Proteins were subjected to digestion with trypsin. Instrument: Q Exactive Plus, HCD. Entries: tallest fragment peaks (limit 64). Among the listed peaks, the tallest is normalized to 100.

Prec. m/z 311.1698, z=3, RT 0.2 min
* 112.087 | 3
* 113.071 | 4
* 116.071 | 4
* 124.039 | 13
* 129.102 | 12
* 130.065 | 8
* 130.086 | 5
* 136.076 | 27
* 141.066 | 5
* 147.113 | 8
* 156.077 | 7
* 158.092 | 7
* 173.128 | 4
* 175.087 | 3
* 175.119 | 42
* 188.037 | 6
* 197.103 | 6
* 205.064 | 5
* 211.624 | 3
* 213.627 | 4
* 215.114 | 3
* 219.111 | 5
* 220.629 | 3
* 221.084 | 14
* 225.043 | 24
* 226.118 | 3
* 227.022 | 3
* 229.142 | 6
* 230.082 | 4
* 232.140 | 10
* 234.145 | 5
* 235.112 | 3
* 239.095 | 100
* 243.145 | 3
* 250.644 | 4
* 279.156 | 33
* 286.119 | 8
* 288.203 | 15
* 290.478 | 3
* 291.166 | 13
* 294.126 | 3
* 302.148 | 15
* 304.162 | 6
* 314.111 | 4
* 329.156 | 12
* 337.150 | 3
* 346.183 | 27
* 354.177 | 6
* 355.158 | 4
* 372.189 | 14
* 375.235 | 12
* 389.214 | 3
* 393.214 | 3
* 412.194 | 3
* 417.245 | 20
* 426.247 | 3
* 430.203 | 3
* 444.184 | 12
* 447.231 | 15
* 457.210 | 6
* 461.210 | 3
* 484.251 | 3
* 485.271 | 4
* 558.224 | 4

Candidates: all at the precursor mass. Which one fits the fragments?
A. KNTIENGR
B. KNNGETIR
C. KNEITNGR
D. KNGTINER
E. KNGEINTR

Result: C, KNEITNGR. The matched b and y ions number 5 for A, 3 for B, 7 for C, 3 for D and 2 for E.

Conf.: 0.99
Fragment assignments:
* 175.12 = y1
* 232.14 = y2
* 346.18 = y3
* 447.23 = y4
* 243.15 = b2
* 372.19 = b3
* 485.27 = b4
* 158.09 = y1-NH3
* 215.11 = y2-NH3
* 329.16 = y3-NH3
* 430.20 = y4-NH3
* 226.12 = b2-NH3
* 113.07 = b2-H2O++
* 354.18 = b3-H2O
* 355.16 = b3-NH3
* 112.09 = imm. R-NH3